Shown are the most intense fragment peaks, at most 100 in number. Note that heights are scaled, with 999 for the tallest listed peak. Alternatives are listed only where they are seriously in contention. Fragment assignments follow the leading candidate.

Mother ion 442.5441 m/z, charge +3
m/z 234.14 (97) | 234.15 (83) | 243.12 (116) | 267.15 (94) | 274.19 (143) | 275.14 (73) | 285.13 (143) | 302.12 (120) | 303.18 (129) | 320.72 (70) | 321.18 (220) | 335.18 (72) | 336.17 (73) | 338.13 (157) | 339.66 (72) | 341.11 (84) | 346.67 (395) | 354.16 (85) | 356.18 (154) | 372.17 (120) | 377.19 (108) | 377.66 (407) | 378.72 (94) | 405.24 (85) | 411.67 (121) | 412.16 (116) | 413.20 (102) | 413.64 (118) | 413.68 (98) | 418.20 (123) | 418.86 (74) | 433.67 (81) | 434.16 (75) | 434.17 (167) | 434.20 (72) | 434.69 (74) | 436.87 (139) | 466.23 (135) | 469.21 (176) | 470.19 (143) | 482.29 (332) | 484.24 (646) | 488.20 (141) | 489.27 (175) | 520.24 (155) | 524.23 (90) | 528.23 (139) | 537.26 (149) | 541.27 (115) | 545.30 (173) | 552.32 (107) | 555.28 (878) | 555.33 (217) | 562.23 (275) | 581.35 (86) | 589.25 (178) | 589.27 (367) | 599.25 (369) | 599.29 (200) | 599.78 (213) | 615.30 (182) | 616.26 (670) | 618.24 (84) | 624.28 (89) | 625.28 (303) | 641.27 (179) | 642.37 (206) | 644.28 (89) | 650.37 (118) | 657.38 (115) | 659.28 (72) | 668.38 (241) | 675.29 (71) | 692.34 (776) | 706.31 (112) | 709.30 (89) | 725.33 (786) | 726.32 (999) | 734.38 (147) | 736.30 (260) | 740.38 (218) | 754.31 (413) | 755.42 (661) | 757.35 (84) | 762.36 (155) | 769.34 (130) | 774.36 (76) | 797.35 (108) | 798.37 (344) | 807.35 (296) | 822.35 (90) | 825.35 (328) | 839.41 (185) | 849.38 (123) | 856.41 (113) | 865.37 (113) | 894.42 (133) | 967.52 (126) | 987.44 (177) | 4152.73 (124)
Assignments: y2 at 234.15 | y3 at 321.18 | y4 at 484.24 | y5 at 555.28 | y6 at 692.34 | y6^2 at 346.67 | y7 at 839.41 | y8 at 967.52 | y10^2 at 599.29 | y4-18 at 466.23 | y5-18 at 537.26 | b3-18 at 341.11 | b4-18 at 469.21 | b4-17 at 470.19 | b6-17 at 754.31 | b6-17^2 at 377.66 | b7-17 at 825.35 | b8-18 at 987.44 | p-17^3 at 436.87 | int(YSS) at 338.13 | int(FHA) at 356.18 | int(HAY) at 372.17
ID: QDDKFHAYSSK (very high, 99%)
Modifications: none; Theoretical neutral mass: 1324.6048 Da; Precursor mass error: +4.3 ppm; Intensity explained: 31%; Bond coverage: 8 of 10; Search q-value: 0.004; Protein match: Rieske domain-containing protein (XAT740_LOCUS34924, A0A815M520); Measured neutral mass: 1324.610 Da

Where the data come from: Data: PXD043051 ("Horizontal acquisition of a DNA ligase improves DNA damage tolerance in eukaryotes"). Organism(s): Adineta vaga. Proteins were proteolysed with trypsin. Spectra from timsTOF Pro.